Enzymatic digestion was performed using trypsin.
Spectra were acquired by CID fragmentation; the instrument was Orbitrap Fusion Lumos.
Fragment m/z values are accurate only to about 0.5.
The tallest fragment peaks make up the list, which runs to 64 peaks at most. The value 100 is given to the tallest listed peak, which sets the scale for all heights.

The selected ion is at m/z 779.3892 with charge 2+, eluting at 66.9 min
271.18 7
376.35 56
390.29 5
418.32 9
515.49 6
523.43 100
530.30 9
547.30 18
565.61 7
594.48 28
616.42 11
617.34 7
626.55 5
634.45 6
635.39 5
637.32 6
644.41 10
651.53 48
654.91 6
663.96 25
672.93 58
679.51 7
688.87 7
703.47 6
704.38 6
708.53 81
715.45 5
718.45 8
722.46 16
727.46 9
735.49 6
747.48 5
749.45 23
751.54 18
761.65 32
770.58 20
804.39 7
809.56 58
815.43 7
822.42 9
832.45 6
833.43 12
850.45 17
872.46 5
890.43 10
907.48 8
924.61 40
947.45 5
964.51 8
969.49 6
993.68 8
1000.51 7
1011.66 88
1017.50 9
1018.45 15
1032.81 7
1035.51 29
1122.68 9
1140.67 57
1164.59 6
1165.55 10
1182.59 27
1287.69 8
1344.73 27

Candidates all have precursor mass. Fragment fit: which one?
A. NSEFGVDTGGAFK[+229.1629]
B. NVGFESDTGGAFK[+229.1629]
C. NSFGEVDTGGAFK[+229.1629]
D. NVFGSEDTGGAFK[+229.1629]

Answer: B, NVGFESDTGGAFK[+229.1629]. Matched ions (b and y): 15 for A, 24 for B, 15 for C and 19 for D.

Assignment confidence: confident
Fragment ions: 376.35 = y1 | 523.43 = y2 | 594.48 = y3 | 651.53 = y4 | 708.53 = y5 | 809.56 = y6 | 924.61 = y7 | 1011.66 = y8 | 1140.67 = y9 | 1287.69 = y10 | 644.41 = y10^2 | 1344.73 = y11 | 672.93 = y11^2 | 722.46 = y12^2 | 271.18 = b3 | 418.32 = b4 | 547.30 = b5 | 749.45 = b7 | 850.45 = b8 | 907.48 = b9 | 964.51 = b10 | 1035.51 = b11 | 1182.59 = b12 | 993.68 = y8-H2O | 1122.68 = y9-H2O | 663.96 = y11-H2O^2 | 530.30 = b5-NH3 | 616.42 = b6-H2O | 832.45 = b8-H2O | 833.43 = b8-NH3 | 890.43 = b9-NH3 | 947.45 = b10-NH3 | 1017.50 = b11-H2O | 1018.45 = b11-NH3 | 1164.59 = b12-H2O | 1165.55 = b12-NH3 | 390.29 = a4 | 822.42 = a8 | 770.58 = precursor-H2O^2